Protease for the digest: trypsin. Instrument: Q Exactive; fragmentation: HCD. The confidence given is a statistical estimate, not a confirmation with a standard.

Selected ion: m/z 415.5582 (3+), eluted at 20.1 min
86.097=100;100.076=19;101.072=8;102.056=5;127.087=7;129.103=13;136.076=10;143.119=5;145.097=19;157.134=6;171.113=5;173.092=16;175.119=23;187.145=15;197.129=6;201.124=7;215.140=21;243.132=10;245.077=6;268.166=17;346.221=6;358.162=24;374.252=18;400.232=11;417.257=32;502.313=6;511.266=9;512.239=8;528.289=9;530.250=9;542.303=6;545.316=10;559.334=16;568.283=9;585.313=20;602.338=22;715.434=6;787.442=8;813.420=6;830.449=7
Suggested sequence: ATLEDLGQAK(carb)R (confidence 0.90)
Modifications: carbamylation on K10; Molecular formula: C51H89N17O19; Explained intensity: 75%; Measured neutral mass: 1243.653 Da
Annotation: immonium L/I at 86.097 | immonium Q at 101.072 | immonium E at 102.056 | LG-CO internal at 143.119 | a(2)+ at 145.097 | LG internal at 171.113 | b(2)+ at 173.092 | y(1)+ at 175.119 | TL-CO internal at 187.145 | TL-H2O internal at 197.129 | TL internal at 215.140 | LE internal at 243.132 | ED internal at 245.077 | b(3)-H2O+ at 268.166 | y(2)+ at 346.221 | LED internal at 358.162 | y(3)-NH3+ at 400.232 | y(3)+ at 417.257 | b(5)-H2O+ at 512.239 | y(4)-NH3+ at 528.289 | b(5)+ at 530.250 | y(4)+ at 545.316 | y(5)-NH3+ at 585.313 | y(5)+ at 602.338 | y(7)-NH3+ at 813.420 | y(7)+ at 830.449